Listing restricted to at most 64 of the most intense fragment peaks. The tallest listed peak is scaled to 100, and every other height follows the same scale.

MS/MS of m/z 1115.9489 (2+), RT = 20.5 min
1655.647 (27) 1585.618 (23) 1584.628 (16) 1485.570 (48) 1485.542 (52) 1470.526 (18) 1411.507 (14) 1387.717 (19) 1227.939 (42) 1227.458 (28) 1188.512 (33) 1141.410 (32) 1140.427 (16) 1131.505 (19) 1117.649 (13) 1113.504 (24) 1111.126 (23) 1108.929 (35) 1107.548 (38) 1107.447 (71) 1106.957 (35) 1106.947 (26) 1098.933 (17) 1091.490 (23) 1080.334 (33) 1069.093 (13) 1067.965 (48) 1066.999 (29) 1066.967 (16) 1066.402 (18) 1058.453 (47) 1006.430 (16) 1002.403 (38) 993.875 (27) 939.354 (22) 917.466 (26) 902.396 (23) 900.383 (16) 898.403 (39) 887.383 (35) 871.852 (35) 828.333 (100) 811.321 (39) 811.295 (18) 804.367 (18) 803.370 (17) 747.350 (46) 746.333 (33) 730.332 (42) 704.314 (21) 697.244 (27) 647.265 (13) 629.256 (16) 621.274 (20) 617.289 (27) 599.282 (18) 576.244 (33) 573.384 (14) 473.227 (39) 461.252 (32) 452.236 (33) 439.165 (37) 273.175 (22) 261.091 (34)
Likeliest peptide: EVMESAVGNSSGSGQNEES[Phospho]PR
Confidence: high
Mods: phosphorylation on S19 | Calculated mass: 2229.8845 Da | Precursor error: -0.6 ppm | Explained intensity: 42% | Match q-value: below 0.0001 | From protein: F-box only protein 28 (FBXO28, Q9NVF7) | Precursor neutral mass: 2229.883 Da | Order not shown by the fragments: E1-E4, N9-S10, G12-G14, S19-R21
Identified fragments: 439.165 = y3, 576.244 = b5, 599.282 = y5-H3PO4, 629.256 = b6-H2O, 647.265 = b6, 697.244 = y5, 746.333 = b7, 803.370 = b8, 804.367 = b8 M+1, 811.295 = y6, 828.333 = y16^2, 871.852 = y17^2, 887.383 = y18-H3PO4^2, 898.403 = y8-H3PO4, 900.383 = b9-NH3, 939.354 = y7, 1066.402 = y9-NH3, 1066.967 = precursor-H3PO4^2, 1106.947 = precursor-H2O^2, 1107.447 = precursor-NH3^2, 1140.427 = y10, 1227.458 = y11, 1411.507 = y13-NH3, 1485.570 = y14, 1584.628 = y15, 1585.618 = y15 M+1, 1655.647 = y16

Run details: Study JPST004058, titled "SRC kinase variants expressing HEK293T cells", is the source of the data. Organism(s): Homo sapiens. Protease used: trypsin.